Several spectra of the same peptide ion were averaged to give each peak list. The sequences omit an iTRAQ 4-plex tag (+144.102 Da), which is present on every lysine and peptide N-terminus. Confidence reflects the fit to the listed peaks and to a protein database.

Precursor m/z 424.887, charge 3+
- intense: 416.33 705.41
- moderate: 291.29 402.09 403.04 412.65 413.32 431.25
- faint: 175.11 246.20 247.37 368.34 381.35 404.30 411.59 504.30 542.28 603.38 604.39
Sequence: TAAYYQQGAR
Probability correct: 90%
Modified residues: only the fixed ones; Residues whose order the peaks leave open: T1-Q6, Q7-A9
Assigned peaks:
y4	431.25
b6-H2O++	412.65
y2 or b1	246.20
y1	175.11
y5-NH3	542.28

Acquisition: Origin (species): Arabidopsis thaliana. The method of fragmentation was CID. MS2 resolution: low (0.5 m/z tolerance).